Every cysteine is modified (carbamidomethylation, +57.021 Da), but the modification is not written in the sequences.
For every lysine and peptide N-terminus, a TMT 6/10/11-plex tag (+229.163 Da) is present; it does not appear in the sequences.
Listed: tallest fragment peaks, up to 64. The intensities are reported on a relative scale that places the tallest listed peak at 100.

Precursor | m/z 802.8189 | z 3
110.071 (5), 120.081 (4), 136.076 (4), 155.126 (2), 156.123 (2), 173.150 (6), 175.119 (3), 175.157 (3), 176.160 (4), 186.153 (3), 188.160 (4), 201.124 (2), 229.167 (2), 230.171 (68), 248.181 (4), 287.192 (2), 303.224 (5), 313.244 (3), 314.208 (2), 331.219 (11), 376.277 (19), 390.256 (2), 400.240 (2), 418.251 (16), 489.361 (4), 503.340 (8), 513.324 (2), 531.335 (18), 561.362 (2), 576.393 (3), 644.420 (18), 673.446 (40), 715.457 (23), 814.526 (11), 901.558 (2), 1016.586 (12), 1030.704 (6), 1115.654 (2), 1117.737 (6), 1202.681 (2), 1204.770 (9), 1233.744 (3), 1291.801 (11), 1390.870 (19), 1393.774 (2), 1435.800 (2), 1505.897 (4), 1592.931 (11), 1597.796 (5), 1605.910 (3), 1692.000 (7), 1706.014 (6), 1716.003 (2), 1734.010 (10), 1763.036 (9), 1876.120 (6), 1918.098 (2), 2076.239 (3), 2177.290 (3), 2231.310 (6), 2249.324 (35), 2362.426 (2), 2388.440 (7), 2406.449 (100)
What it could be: {"TSILAVSDVSSSKPSIK": 0.99}
Modified residues: only the fixed ones | Elemental formula: C98[13C]12H191N22[15N]3O33 | Mass error: -0.0 ppm | Protein match: Zinc finger protein 638 (ZNF638, Q14966) | Position in protein: 1379-1395 | Taxon: Homo sapiens | Residues the ladder does not order: none
Fragment ions: 376.277 (y_1), 489.361 (y_2), 576.393 (y_3), 673.446 (y_4), 1030.704 (y_5), 1117.737 (y_6), 1204.770 (y_7), 1291.801 (y_8), 1390.870 (y_9), 1505.897 (y_10), 1592.931 (y_11), 1692.000 (y_12), 1763.036 (y_13), 1876.120 (y_14), 2076.239 (y_16), 331.219 (b_1), 418.251 (b_2), 531.335 (b_3), 644.420 (b_4), 715.457 (b_5), 814.526 (b_6), 901.558 (b_7), 1016.586 (b_8), 1115.654 (b_9), 1202.681 (b_10), 1734.010 (b_13), 1918.098 (b_15), 400.240 (b_2-H2O), 513.324 (b_3-H2O), 1716.003 (b_13-H2O), 303.224 (a_1), 390.256 (a_2), 503.340 (a_3), 1706.014 (a_13), 2406.449 (prec), 201.124 (int SI), 314.208 (int SIL), 230.171 (cleaved tag)

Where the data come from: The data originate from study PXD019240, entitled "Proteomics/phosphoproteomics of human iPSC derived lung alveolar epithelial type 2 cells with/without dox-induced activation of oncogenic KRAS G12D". The sample comes from Homo sapiens. The digest was prepared with trypsin. Spectrometer: Q Exactive HF-X. Fragment m/z values are singly charged equivalents where a charge could be assigned, and as recorded otherwise.